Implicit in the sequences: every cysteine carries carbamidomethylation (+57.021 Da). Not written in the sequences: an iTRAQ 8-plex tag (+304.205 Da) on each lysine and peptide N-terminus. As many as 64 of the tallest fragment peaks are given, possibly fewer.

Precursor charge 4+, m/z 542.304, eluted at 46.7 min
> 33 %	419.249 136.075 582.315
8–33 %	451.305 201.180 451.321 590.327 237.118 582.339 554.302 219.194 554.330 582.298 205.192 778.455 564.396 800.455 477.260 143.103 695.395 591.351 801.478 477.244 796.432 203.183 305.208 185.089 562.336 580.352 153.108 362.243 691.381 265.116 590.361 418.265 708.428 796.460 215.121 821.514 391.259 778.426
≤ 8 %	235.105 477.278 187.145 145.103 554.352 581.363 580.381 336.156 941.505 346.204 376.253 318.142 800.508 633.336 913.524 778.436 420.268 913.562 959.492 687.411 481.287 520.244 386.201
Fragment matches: y1+ 451.321 | y2+ 580.352 | y3+ 708.428 | y4+ 821.514 | b1+ 419.249 | b2+ 582.315 | b3+ 695.395 | b4+ 796.460 | b5+ 959.492 | y2-H2O+ 562.336 | y3-NH3+ 691.381 | y3-NH3++ 346.204 | b4-H2O+ 778.436 | b5-H2O+ 941.505 | a1+ 391.259 | a2+ 554.330 | YA internal 235.105 | TY-CO internal 237.118 | TY internal 265.116 | TYA-H2O internal 318.142 | TYA internal 336.156 | Imm-Y 136.075 | cleaved tag 305.208 | y2+ isotope 581.363
Proposed sequence: NYITYATTLLQEK
Chance of being right: 99%
Could also be: none close
PTMs: only the fixed ones | Chemical formula: C85[13C]14H160N22[15N]2O29 | Monoisotopic mass: 2165.2193 Da | Matched intensity: 49% | Backbone bonds with an ion: 9 of 12 | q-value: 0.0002 | Residues the ladder does not order: A6-L9

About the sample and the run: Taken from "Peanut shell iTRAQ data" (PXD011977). organism=Arachis hypogaea. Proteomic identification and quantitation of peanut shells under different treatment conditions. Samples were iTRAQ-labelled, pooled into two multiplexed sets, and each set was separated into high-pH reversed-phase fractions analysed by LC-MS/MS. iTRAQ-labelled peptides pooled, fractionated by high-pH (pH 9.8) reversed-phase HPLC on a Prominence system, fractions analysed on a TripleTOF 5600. Recorded for this sample: run type: fraction series; material: shell; extract: high-pH reversed-phase peptide fraction; itraq channels: mixed treatment conditions. The protease here was trypsin. The instrument was TripleTOF 5600.